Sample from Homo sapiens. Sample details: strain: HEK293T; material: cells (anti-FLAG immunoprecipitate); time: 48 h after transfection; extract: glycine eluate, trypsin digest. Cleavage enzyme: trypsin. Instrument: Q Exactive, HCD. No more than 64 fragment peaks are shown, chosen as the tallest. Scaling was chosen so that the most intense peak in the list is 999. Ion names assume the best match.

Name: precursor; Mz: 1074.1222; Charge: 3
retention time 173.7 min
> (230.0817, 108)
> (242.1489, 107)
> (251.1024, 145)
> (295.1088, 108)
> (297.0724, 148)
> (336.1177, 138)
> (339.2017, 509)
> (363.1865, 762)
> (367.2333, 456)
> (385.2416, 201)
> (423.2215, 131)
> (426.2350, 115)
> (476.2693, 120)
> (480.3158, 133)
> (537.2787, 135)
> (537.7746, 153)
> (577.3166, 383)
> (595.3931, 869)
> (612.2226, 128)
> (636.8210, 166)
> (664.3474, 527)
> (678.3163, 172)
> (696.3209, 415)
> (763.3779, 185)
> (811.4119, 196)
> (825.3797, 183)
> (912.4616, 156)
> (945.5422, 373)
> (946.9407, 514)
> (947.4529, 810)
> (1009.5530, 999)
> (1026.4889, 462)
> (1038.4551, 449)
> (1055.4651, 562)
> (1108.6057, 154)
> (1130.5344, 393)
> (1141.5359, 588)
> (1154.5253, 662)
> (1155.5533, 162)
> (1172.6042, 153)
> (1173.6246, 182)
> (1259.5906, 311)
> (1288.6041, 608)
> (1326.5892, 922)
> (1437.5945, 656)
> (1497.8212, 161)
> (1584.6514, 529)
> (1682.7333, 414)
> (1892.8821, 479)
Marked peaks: 363.1865: y(3) +SEK | 476.2693: y(4) +I | 577.3166: y(5) +T | 664.3474: y(6) +S | 811.4119: y(7) +F | 912.4616: y(8) +T | 1141.5359: y(10) +DN | 1288.6041: y(11) +F | 1437.5945: y(12) +C(mmts) | 1584.6514: y(13) +F | 696.3209: b(7) | 825.3797: b(8) +E | 1055.4651: b(10) +TE | 1154.5253: b(11) +V | 1326.5892: b(13) +GD | 678.3163: b(7)-H2O | 295.1088: int. M(ox)F | 297.0724: int. FC(mmts) | 336.1177: int. GDY
Call: SDGVHTVETEVGDYM(ox)FC(mmts)FDNTFSTISEK (99%)
Monoisotopic mass: 3219.3359 Da | Matched intensity: 45% | Bonds covered: 15 of 27 | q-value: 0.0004 | Organism: Homo sapiens | Neutral mass: 3219.345 Da | Residues the ladder does not order: S1-V7, T9-E10, G12-D13, Y14-M15, D19-N20, S26-K28